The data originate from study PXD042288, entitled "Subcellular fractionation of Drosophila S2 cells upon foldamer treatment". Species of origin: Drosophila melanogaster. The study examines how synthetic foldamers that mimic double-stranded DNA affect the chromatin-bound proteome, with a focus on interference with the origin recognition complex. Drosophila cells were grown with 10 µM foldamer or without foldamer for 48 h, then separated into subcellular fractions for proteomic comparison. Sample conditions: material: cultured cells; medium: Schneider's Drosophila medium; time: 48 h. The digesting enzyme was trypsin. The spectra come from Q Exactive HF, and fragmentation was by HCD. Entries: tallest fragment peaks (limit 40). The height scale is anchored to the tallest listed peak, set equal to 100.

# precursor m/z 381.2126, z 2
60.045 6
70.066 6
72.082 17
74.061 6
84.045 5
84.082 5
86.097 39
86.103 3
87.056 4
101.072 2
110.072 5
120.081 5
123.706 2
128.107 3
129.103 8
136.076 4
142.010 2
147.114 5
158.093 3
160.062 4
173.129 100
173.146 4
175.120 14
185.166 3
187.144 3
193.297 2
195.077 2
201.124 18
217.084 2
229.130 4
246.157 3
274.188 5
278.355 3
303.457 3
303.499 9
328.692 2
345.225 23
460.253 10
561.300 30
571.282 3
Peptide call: SLTDVAR (98%)
Modified residues: none | Theoretical neutral mass: 760.4079 Da | Mass error: +3.6 ppm | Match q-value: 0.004 | From protein: LD02979p (RanBP3, Q9VCI7) | Residues the ladder does not order: S1-L2
Peak assignments: 60.05 [a1]; 72.08 [immonium V]; 74.06 [immonium T]; 86.10 [immonium L/I]; 158.09 [y1-NH3]; 173.13 [a2]; 175.12 [y1]; 201.12 [b2]; 217.08 [int(TD)]; 229.13 [y2-NH3]; 246.16 [y2]; 328.69 [y6-H2O^2]; 345.23 [y3]; 460.25 [y4]; 561.30 [y5]